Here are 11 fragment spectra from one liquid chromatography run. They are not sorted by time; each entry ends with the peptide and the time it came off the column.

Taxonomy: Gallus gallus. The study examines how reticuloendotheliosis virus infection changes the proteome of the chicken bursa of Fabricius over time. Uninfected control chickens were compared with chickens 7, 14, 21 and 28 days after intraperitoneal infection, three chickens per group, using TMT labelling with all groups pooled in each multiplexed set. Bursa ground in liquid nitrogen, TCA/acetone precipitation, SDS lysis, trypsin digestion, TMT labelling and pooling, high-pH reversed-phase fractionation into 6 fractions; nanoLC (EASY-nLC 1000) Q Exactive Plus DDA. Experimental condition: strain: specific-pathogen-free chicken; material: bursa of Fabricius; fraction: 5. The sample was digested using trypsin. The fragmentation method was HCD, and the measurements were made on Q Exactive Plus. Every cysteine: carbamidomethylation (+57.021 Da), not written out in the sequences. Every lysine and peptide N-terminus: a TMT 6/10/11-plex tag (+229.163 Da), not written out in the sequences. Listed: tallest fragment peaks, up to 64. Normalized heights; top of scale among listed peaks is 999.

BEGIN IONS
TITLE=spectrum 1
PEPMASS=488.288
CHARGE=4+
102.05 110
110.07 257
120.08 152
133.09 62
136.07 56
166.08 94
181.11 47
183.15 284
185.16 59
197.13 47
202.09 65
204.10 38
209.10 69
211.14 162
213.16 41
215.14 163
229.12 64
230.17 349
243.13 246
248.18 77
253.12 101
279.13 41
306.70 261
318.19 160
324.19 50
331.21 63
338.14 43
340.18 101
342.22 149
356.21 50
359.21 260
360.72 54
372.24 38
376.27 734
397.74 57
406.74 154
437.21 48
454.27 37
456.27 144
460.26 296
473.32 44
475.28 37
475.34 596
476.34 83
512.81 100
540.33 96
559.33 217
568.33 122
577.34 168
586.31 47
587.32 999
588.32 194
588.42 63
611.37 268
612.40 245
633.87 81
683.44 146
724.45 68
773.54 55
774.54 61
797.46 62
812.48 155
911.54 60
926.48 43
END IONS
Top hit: EEVPLELVEAHVK
Posterior probability: 99%
Ions assigned: 587.32 [b3]; 376.27 [y1]; 475.34 [y2]; 230.17 [intact tag]; 460.26 [a2]; 183.15 [int. PL-CO]; 306.70 [y3++]; 359.21 [b1]; 110.07 [immonium H]; 243.13 [int. LE]; 612.40 [y3]; 559.33 [a3]; 577.34 [y8++]; 215.14 [int. LE-CO]; 211.14 [int. PL]; 812.48 [y5]; 406.74 [y5++]; 342.22 [y4++]; 683.44 [y4]; 456.27 [y6++]; 568.33 [y8-H2O++]; 102.05 [immonium E]; 340.18 [int. PLE]; 512.81 [y7++]; 633.87 [y9++]; 209.10 [int. AH]; 229.12 [int. EV]; 331.21 [a1]; 797.46 [b5]; 911.54 [y6]; 185.16 [int. LV-CO]; 397.74 [y5-H2O++]; 437.21 [int. VEAH]; 181.11 [int. AH-CO]; 197.13 [int. VP]; 338.14 [int. EAH]; 213.16 [int. LV]
Eluted at 28.1 min

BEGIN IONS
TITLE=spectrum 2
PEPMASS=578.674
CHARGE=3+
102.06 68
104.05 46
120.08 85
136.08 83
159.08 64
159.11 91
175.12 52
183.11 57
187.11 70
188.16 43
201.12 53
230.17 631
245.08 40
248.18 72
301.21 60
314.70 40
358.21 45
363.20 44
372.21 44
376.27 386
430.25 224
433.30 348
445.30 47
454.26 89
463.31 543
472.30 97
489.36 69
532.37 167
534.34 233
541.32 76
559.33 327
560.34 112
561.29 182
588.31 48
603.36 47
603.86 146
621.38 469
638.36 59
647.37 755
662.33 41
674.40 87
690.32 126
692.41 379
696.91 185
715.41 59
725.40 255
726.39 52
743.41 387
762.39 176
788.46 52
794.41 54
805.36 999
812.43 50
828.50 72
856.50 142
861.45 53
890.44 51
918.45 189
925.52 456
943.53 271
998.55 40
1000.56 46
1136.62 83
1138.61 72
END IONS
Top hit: LESPSLSVASASK
Posterior probability: 99%
Ions assigned: 230.17 [intact tag]; 463.31 [y2]; 621.38 [y4]; 925.52 [b7-H2O]; 743.41 [b5]; 376.27 [y1]; 692.41 [y5]; 559.33 [b3]; 943.53 [b7]; 725.40 [b5-H2O]; 534.34 [y3]; 856.50 [b6]; 472.30 [b2]; 159.11 [int. SV-CO]; 674.40 [y5-H2O]; 541.32 [b3-H2O]; 828.50 [a6]; 187.11 [int. SV]; 102.06 [immonium E]; 159.08 [int. AS]; 638.36 [b4-H2O]; 715.41 [a5]; 183.11 [int. SL-H2O]; 201.12 [int. SL]; 445.30 [y2-H2O]; 603.36 [y4-H2O]
Eluted at 23.4 min

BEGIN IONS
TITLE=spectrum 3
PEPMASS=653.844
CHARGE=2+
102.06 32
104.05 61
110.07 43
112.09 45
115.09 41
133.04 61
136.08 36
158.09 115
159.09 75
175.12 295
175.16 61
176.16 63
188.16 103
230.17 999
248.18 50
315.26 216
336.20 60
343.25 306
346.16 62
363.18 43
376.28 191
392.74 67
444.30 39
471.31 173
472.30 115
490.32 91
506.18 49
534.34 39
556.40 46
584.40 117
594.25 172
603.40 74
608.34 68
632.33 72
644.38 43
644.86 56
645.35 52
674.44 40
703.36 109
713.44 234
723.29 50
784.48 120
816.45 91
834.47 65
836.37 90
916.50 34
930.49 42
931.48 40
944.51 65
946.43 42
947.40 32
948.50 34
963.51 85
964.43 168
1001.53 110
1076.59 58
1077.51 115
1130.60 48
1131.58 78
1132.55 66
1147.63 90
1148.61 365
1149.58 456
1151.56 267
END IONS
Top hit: LQLEACGMR
Posterior probability: 99%
Ions assigned: 230.17 [intact tag]; 343.25 [b1]; 175.12 [y1]; 713.44 [b4]; 315.26 [a1]; 471.31 [b2]; 594.25 [y5]; 964.43 [y8]; 784.48 [b5]; 584.40 [b3]; 158.09 [y1-NH3]; 1001.53 [b7]; 836.37 [y7]; 944.51 [b6]; 346.16 [y3-NH3]; 104.05 [immonium M]; 133.04 [immonium C(cam)]; 723.29 [y6]; 506.18 [y4-NH3]; 556.40 [a3]; 112.09 [immonium R-NH3]; 363.18 [y3]; 947.40 [y8-NH3]; 102.06 [immonium E]
Eluted at 20.3 min

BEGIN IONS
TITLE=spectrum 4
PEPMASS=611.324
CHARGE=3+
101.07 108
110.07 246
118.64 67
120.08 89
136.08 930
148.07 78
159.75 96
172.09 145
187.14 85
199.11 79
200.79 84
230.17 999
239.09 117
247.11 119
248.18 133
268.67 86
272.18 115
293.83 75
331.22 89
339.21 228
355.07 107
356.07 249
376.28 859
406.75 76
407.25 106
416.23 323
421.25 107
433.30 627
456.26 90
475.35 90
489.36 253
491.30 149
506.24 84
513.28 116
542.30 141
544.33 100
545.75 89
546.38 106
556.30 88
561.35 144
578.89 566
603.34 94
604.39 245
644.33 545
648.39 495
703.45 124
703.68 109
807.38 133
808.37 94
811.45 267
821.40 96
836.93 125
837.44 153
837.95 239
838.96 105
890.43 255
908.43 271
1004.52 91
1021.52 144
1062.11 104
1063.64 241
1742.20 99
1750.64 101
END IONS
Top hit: ADPMYTLYSQGK
Posterior probability: 99%
Ions assigned: 230.17 [intact tag]; 136.08 [immonium Y]; 376.28 [y1]; 433.30 [y2]; 644.33 [b4]; 648.39 [y4]; 416.23 [b2]; 908.43 [b6]; 811.45 [y5]; 890.43 [b6-H2O]; 561.35 [y3]; 1021.52 [b7]; 807.38 [b5]; 513.28 [b3]; 101.07 [immonium Q]; 544.33 [y3-NH3]
Eluted at 25.4 min

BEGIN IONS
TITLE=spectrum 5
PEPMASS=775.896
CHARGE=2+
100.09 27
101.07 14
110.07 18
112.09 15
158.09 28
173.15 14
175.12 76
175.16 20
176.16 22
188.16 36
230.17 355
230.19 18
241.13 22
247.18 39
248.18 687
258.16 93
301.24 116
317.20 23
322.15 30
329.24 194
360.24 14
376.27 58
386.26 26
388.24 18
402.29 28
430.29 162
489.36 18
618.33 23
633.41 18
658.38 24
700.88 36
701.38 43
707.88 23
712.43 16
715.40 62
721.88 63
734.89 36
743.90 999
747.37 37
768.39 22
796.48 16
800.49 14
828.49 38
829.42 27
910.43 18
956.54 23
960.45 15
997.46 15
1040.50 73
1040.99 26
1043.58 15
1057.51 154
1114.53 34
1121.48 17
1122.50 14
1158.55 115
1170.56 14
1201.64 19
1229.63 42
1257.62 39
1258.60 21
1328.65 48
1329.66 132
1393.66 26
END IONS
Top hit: VTPMGLQSGEM(+15.99)R
Posterior probability: 99%
Ions assigned: 743.90 [precursor-CH4SO++]; 230.17 [intact tag]; 329.24 [b1]; 430.29 [b2]; 1057.51 [y10-CH4SO]; 301.24 [a1]; 1158.55 [y11-CH4SO]; 258.16 [y2-CH4SO]; 175.12 [y1]; 715.40 [b5]; 1229.63 [b10]; 828.49 [b6]; 322.15 [y2]; 402.29 [a2]; 158.09 [y1-NH3]; 658.38 [b4]; 956.54 [b7]; 1201.64 [a10]; 960.45 [y9-CH4SO]; 1043.58 [b8]; 112.09 [immonium R-NH3]; 800.49 [a6]; 101.07 [immonium Q]
Eluted at 17.9 min

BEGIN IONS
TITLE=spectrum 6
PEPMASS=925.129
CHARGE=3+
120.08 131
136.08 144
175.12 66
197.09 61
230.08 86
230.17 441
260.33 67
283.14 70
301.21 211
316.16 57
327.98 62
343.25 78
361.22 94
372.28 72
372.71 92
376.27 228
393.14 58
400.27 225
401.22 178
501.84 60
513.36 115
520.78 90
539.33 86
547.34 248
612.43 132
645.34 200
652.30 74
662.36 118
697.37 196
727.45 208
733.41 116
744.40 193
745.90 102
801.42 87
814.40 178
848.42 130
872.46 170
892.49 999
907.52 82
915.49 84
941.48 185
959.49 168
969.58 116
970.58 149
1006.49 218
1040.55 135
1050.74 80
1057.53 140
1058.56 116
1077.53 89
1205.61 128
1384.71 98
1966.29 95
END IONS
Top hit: DGGSVVGASVFYNDVAGTDADGNK
Posterior probability: 99%
Ions assigned: 230.17 [intact tag]; 547.34 [y3]; 376.27 [y1]; 1006.49 [y8]; 645.34 [b5]; 744.40 [b6]; 941.48 [b9-H2O]; 872.46 [b8]; 959.49 [b9]; 136.08 [immonium Y]; 1040.55 [b10-H2O]; 120.08 [immonium F]; 848.42 [y6]; 662.36 [y4]; 1058.56 [b10]; 733.41 [y5]; 1077.53 [y9]; 801.42 [b7]; 393.14 [int. YND]
Likely co-fragmented peptide: AVLVDLEPGTM(+15.99)DSVR/2 at m/z 923.99, with 175.12 [y1]; 361.22 [y3]; 400.27 [b2]; 513.36 [b3]; 612.43 [b4]; 727.45 [b5]; 969.58 [b7]
Eluted at 27.2 min

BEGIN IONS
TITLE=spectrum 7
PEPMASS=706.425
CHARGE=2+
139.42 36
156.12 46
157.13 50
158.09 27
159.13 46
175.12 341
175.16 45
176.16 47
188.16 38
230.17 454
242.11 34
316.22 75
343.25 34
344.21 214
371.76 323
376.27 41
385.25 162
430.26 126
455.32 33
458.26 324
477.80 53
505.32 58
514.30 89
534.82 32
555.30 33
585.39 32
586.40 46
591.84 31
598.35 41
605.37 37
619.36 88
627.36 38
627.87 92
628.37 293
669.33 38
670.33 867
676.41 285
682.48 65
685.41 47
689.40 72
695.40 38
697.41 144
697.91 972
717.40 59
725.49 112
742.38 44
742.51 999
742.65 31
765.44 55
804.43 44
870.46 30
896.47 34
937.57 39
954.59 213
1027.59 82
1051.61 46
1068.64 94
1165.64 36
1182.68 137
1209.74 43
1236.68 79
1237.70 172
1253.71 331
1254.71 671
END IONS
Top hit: NNPDKPLR
Posterior probability: 99%
Ions assigned: 742.51 [y4]; 697.91 [precursor-NH3++]; 670.33 [b4]; 230.17 [intact tag]; 175.12 [y1]; 458.26 [b2]; 371.76 [y4++]; 344.21 [b1]; 954.59 [y6]; 385.25 [y3]; 697.41 [precursor-H2O++]; 430.26 [a2]; 725.49 [y4-NH3]; 1068.64 [y7]; 514.30 [b5++]; 1027.59 [b5]; 316.22 [a1]; 477.80 [y6++]; 1051.61 [y7-NH3]; 937.57 [y6-NH3]; 555.30 [b3]; 455.32 [int. KP]; 534.82 [y7++]; 158.09 [y1-NH3]
Eluted at 10.4 min

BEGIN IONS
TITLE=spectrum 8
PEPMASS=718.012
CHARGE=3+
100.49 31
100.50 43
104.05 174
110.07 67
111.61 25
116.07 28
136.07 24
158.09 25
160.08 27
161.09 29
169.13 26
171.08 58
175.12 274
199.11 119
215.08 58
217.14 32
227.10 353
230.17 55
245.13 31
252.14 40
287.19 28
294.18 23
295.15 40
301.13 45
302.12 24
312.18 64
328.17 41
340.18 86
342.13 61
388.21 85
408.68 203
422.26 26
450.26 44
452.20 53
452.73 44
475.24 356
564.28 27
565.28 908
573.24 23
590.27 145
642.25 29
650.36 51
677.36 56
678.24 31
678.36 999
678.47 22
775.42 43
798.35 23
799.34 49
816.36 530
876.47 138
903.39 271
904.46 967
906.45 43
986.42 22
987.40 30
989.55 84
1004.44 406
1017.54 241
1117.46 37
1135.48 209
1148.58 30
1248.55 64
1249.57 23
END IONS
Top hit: GYDLPELMTSPEDYHR
Posterior probability: 99%
Ions assigned: 678.36 [b4]; 904.46 [b6]; 565.28 [b3]; 816.36 [y6]; 1004.44 [y8]; 475.24 [y3]; 227.10 [int. PE]; 175.12 [y1]; 903.39 [y7]; 1017.54 [b7]; 1135.48 [y9]; 408.68 [y6++]; 104.05 [immonium M]; 590.27 [y4]; 876.47 [a6]; 199.11 [int. PE-CO]; 340.18 [int. LPE]; 989.55 [a7]; 110.07 [immonium H]; 312.18 [y2]; 342.13 [int. PED]; 230.17 [intact tag]; 452.20 [y7++]; 650.36 [a4]; 799.34 [y6-NH3]; 301.13 [int. YH]; 450.26 [b2]; 775.42 [b5]; 295.15 [y2-NH3]; 1117.46 [y9-H2O]; 217.14 [int. LM-CO]; 245.13 [int. LM]; 987.40 [y8-NH3]; 1148.58 [b8]; 642.25 [int. PEDYH]; 287.19 [b1]; 422.26 [a2]; 158.09 [y1-NH3]; 136.07 [immonium Y]; 798.35 [y6-H2O]; 573.24 [y4-NH3]; 986.42 [y8-H2O]
Eluted at 26.3 min

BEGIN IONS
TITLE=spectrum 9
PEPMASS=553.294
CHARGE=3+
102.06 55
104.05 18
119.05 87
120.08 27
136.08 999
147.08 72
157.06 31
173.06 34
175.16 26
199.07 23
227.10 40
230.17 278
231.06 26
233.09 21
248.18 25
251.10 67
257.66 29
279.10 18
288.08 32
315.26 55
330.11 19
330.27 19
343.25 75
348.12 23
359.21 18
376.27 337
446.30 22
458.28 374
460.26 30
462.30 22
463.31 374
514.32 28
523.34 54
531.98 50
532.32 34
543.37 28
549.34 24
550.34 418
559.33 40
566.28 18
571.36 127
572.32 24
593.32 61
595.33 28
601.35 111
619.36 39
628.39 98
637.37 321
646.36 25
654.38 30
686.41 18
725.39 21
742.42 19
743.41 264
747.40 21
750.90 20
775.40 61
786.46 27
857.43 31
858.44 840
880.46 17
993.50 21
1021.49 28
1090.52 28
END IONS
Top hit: LDLGDDYSSSK
Posterior probability: 99%
Ions assigned: 136.08 [immonium Y]; 858.44 [b6]; 550.34 [y3]; 463.31 [y2]; 458.28 [b2]; 376.27 [y1]; 637.37 [y4]; 230.17 [intact tag]; 743.41 [b5]; 571.36 [b3]; 628.39 [b4]; 343.25 [b1]; 251.10 [int. YS]; 315.26 [a1]; 619.36 [y4-H2O]; 173.06 [int. GD]; 532.32 [y3-H2O]; 288.08 [int. GDD]; 1090.52 [b8-H2O]; 543.37 [a3]; 1021.49 [b7]; 231.06 [int. DD]; 233.09 [int. YS-H2O]; 993.50 [a7]; 279.10 [int. DY]
Eluted at 22.2 min

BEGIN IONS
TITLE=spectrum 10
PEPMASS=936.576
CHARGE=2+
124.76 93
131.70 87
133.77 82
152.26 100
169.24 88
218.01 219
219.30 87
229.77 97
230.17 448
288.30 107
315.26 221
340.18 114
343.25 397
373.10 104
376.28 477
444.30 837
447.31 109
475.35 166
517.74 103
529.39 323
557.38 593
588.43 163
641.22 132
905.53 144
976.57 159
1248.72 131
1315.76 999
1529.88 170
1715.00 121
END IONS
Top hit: ITIPEIATSELVK
Posterior probability: 99%
Ions assigned: 1315.76 [y10]; 444.30 [b2]; 557.38 [b3]; 376.28 [y1]; 230.17 [intact tag]; 343.25 [b1]; 529.39 [a3]; 315.26 [a1]; 1529.88 [y12]; 475.35 [y2]; 588.43 [y3]; 976.57 [y7]; 340.18 [int. IPE]
Eluted at 32.9 min

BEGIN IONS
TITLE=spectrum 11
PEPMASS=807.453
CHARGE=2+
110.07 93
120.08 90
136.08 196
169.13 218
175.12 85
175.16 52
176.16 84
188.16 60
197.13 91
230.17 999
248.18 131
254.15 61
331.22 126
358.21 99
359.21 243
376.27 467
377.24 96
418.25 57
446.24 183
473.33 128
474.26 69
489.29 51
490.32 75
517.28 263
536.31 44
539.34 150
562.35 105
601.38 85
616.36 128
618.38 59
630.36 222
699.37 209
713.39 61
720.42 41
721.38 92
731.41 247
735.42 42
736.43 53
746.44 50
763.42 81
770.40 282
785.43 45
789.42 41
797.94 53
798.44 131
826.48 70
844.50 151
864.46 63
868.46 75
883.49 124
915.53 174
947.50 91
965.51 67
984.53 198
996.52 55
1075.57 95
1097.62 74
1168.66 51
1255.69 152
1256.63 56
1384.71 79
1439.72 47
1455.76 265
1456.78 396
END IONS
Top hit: ESALTLACYK
Posterior probability: 99%
Ions assigned: 230.17 [intact tag]; 376.27 [y1]; 770.40 [y4]; 517.28 [b3]; 731.41 [b5]; 359.21 [b1]; 630.36 [b4]; 699.37 [y3]; 984.53 [y6]; 136.08 [immonium Y]; 446.24 [b2]; 915.53 [b7]; 1255.69 [y9]; 844.50 [b6]; 539.34 [y2]; 798.44 [precursor-H2O++]; 331.22 [a1]; 883.49 [y5]; 1075.57 [b8]; 1097.62 [y7]; 826.48 [b6-H2O]; 713.39 [b5-H2O]; 418.25 [a2]; 489.29 [a3]; 1168.66 [y8]
Eluted at 24.6 min